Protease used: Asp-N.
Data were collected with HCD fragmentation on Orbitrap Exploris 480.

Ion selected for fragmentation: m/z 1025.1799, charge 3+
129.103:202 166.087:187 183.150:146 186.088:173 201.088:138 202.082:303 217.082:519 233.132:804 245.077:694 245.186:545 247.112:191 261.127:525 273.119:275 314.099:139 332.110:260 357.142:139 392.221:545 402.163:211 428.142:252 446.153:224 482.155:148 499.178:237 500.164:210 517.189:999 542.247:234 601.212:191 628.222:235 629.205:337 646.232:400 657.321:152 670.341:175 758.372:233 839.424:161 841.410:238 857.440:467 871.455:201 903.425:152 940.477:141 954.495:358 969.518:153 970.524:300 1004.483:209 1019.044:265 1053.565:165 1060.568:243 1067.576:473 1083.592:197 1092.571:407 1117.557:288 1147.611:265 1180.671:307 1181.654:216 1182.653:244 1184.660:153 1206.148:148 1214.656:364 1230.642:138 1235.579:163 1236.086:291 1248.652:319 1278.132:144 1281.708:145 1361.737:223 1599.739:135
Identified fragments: 186.088 is NA internal, 201.088 is AE internal, 202.082 is SN internal, 217.082 is a2, 233.132 is M[Oxidation]L-28 internal, 245.077 is b2, 245.186 is y2, 247.112 is VM[Oxidation] internal, 261.127 is M[Oxidation]L internal, 273.119 is SNA internal, 314.099 is b3-18, 332.110 is b3, 392.221 is y3, 402.163 is ESNA internal, 428.142 is b4-18, 446.153 is b4, 499.178 is b5-18, 500.164 is b5-17, 517.189 is b5, 542.247 is PLSED internal, 628.222 is b6-18, 629.205 is b6-17, 646.232 is b6, 670.341 is PLSEDK internal, 1147.611 is y10, 1182.653 is y22-64(2+), 1184.660 is y11-64, 1206.148 is y22-17(2+), 1214.656 is y22(2+), 1230.642 is y11-18, 1235.579 is b23(2+), 1236.086 is b23(2+) 13C, 1248.652 is y11, 1361.737 is y12
Potential peptides:
1. DESNAEPLSEDKGNLLLTGDKDQLVM[Oxidation]LL - probable, 90%
Modifications: oxidation on M26; Molecular formula: C130H217N33O50S; Bonds covered: 11 of 27; Measured neutral mass: 3072.518 Da; Stretches of unproven order: D1-E2, P7-L16, G19-Q23, L24-V25